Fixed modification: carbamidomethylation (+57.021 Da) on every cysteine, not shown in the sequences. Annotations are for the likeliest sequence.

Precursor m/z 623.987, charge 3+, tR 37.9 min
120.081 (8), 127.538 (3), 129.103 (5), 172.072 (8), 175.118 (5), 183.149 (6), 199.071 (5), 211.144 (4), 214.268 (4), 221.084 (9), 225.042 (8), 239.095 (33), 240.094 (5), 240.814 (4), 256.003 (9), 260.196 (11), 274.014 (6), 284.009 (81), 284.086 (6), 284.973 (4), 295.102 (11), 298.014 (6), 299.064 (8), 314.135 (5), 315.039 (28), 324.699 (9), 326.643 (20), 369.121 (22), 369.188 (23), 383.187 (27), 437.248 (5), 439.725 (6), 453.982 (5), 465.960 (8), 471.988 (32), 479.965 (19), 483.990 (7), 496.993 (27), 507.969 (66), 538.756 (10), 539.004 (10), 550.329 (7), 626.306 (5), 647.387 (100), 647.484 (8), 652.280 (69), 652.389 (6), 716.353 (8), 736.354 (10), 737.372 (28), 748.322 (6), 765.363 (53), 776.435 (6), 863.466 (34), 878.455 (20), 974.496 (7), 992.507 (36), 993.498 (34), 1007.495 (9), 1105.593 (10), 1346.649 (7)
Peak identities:
* 175.118 = y1+
* 437.248 = y3+
* 550.329 = y4+
* 647.387 = y5+
* 776.435 = y6+
* 863.466 = y7+
* 992.507 = y8+
* 1105.593 = y9+
* 652.280 = b5+
* 326.643 = b5++
* 765.363 = b6+
* 383.187 = b6++
* 878.455 = b7+
* 439.725 = b7++
* 1007.495 = b8+
* 974.496 = y8-H2O+
* 538.756 = b9-H2O++
* 737.372 = a6+
* 183.149 = internal-PI-CO
* 211.144 = internal-PI
* 314.135 = internal-SEP
Rank 1: RHDENILESEPIVYR
Match confidence: very strong
Chemical formula: C81H128N24O27
Share of listed intensity explained: 45%
Neutral mass: 1868.939 Da
Order taken from the database: R1-N5, V13-Y14

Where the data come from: The sample comes from Homo sapiens. Precursor fragmentation: HCD.